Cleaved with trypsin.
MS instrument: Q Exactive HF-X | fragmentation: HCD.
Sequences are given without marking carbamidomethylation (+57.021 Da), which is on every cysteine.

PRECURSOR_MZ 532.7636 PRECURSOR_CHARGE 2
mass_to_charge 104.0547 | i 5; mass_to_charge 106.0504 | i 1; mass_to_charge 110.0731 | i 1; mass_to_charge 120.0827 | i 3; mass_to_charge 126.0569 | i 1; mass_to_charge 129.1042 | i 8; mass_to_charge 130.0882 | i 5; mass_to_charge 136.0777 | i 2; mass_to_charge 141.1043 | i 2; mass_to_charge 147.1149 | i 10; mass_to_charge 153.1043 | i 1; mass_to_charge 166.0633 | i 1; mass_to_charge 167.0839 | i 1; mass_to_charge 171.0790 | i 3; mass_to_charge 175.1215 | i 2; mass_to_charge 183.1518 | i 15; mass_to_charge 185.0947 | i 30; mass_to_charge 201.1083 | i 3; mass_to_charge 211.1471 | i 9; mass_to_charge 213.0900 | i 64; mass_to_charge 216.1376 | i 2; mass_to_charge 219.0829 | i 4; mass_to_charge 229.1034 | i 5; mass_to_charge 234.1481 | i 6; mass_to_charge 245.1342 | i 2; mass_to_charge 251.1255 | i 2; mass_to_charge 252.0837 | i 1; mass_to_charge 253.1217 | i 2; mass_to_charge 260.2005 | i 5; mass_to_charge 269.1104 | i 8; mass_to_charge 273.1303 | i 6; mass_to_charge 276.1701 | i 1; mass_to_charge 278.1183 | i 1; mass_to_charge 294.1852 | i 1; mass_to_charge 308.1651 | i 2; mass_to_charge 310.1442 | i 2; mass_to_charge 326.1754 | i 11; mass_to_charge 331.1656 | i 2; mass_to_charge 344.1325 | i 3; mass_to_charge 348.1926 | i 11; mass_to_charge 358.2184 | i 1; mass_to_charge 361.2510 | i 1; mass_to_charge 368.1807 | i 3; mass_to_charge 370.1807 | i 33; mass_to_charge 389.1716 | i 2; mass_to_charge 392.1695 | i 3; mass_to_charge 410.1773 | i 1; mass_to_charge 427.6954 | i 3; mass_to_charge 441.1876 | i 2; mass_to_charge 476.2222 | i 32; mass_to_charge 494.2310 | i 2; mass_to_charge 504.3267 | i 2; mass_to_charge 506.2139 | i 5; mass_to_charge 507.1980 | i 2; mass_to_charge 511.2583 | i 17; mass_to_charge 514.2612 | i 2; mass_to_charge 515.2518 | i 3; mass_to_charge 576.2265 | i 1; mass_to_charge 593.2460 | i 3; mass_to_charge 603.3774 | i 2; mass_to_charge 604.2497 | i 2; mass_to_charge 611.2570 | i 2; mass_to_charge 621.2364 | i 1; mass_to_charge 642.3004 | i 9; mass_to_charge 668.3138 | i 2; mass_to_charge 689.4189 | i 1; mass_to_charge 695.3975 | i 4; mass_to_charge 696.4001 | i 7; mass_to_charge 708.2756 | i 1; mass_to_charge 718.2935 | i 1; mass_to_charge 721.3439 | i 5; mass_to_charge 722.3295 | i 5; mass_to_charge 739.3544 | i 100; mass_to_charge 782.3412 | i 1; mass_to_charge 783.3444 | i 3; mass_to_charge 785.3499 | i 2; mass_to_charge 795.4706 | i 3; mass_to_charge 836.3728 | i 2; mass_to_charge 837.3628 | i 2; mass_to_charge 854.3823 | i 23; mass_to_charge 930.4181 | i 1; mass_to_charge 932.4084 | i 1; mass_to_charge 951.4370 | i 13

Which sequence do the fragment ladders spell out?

The precursor at m/z 532.7636 with charge 2+ has a neutral mass of 1063.513 Da.

With water plus a proton (19.018) as the starting point, the y ladder from the C-terminus reads:
y1 147.1149: +128.0971 = K
y2 234.1481: +87.0332 = S
y3 348.1926: +114.0445 = N
y4 511.2583: +163.0657 = Y
y5 642.3004: +131.0421 = M
y6 739.3544: +97.0540 = P
y7 854.3823: +115.0279 = D
y8 951.4370: +97.0547 = P
What remains between the final y ion and the whole peptide (MH+)? 113.08 = L/I

The b-ion series, read from the N-terminus, with a start of 1.007 (one proton):
b2 211.1471: +210.1398 = possibly L/I + P
b3 326.1754: +115.0283 = D

Matched to LPDPMYNSK, 1063.501 Da calc. Telling L from I takes more than these masses.

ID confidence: confident
Fragment annotation: imm(M) = 104.0547, y1-H2O = 129.1042, y1-NH3 = 130.0882, imm(Y) = 136.0777, y1 = 147.1149, a2 = 183.1518, internal-PD-CO = 185.0947, internal-PM-CO = 201.1083, b2 = 211.1471, internal-PD = 213.0900, y2-H2O = 216.1376, internal-PM = 229.1034, y2 = 234.1481, internal-YN = 278.1183, b3-H2O = 308.1651, internal-PDP = 310.1442, b3 = 326.1754, y3-NH3 = 331.1656, internal-DPM = 344.1325, y3 = 348.1926, y6++ = 370.1807, internal-PMY = 392.1695, y7++ = 427.6954, internal-PDPM = 441.1876, y8++ = 476.2222, y4-NH3 = 494.2310, internal-PMYN = 506.2139, internal-DPMY = 507.1980, y4 = 511.2583, internal-PMYNS = 593.2460, internal-PDPMY = 604.2497, y5 = 642.3004, internal-PDPMYN = 718.2935, y6-H2O = 721.3439, y6-NH3 = 722.3295, y6 = 739.3544, y7-H2O = 836.3728, y7-NH3 = 837.3628, y7 = 854.3823, y8 = 951.4370